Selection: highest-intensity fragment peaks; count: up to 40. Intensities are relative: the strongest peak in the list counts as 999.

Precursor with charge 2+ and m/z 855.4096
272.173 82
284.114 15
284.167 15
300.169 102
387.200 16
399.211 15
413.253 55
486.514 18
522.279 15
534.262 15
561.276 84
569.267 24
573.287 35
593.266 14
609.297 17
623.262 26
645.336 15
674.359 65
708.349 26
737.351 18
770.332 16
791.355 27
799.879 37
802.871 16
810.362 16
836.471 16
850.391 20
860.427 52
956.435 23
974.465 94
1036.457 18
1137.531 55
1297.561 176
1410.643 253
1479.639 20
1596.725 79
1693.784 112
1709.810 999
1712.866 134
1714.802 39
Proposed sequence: LWLC[Carbamidomethyl]YNGEIYNHK (prob. 99%)
Explained intensity: 78%; Backbone bonds with an ion: 9 of 12; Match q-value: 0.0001; From protein: Asparagine synthetase [glutamine-hydrolyzing] (Asns, Q61024); Precursor neutral mass: 1708.805 Da
Fragment matches: y2 = 284.167, y4 = 561.276, y5 = 674.359, y7 = 860.427, y8 = 974.465, y9 = 1137.531, y9++ = 569.267, y10 = 1297.561, y11 = 1410.643, y12 = 1596.725, b2 = 300.169, b3 = 413.253, b4 = 573.287, b6 = 850.391, b8 = 1036.457, a2 = 272.173, p = 1709.810, WLC[Carbamidomethyl]Y internal = 623.262

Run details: The sample is from Mus musculus. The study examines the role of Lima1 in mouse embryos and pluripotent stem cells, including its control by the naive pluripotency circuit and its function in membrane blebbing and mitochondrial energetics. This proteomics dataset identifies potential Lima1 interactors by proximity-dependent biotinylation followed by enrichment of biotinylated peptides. Proximity-biotinylated lysates (1 mg) digested with LysC/trypsin; biotinylated peptides enriched with anti-biotin antibody beads; C18 Stage tips; nanoElute C18 90 min gradient; timsTOF Pro positive mode PASEF. Sample details: treatment: proximity-dependent biotinylation of Lima1 interactors; extract: anti-biotin antibody enrichment of biotinylated peptides. The peptides come from proteins digested with trypsin. Measured on timsTOF Pro. Fragment peaks have been charge-reduced to 1+ wherever their charge could be determined.